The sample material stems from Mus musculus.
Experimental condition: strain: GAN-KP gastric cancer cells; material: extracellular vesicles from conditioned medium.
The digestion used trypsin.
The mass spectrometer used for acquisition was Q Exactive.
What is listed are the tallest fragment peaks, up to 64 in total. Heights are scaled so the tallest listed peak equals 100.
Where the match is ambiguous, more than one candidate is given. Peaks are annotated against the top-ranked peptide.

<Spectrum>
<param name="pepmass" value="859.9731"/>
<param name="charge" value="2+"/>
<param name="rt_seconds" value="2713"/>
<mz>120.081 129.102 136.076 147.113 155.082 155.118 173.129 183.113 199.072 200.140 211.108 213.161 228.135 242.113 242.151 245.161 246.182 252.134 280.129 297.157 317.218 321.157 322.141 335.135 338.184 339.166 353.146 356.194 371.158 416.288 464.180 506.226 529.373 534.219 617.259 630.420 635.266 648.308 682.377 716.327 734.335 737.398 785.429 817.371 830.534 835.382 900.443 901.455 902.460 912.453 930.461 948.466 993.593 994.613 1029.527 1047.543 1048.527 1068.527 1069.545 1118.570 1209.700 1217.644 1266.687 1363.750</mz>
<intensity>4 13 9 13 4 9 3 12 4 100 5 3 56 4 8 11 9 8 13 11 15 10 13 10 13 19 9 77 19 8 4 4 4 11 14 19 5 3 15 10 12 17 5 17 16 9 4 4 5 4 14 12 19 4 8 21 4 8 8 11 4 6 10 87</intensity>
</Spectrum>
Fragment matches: 147.113 (y1+ +K), 246.182 (y2+ +V), 317.218 (y3+ +A), 416.288 (y4+ +V), 529.373 (y5+ +L), 630.420 (y6+ +T), 830.534 (y8+ +TV), 993.593 (y9+ +Y), 1266.687 (y12+ +GSE), 1363.750 (y13+ +P), 682.377 (y13++), 228.135 (b2+ +NL), 356.194 (b3+ +Q), 129.102 (y1-H2O+), 737.398 (y14-H2O++), 211.108 (b2-NH3+), 338.184 (b3-H2O+), 339.166 (b3-NH3+), 200.140 (a2+), 155.082 (PG internal), 213.161 (LV internal), 242.113 (PGS internal), 242.151 (LQ internal), 371.158 (PGSE internal), 534.219 (PGSEY internal), 635.266 (PGSEYT internal), 136.076 (imm Y)
Rank 1: NLQPGSEYTVTLVAVK
Est. probability: 99%
Next best: none close
Chemical formula: C77H127N19O25
Calculated monoisotopic mass: 1717.9251 Da
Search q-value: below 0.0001
Source protein: Fibronectin (Fn1, P11276)
Position in protein: 1054-1069
Order not shown by the fragments: N1-L2, G5-E7, T9-V10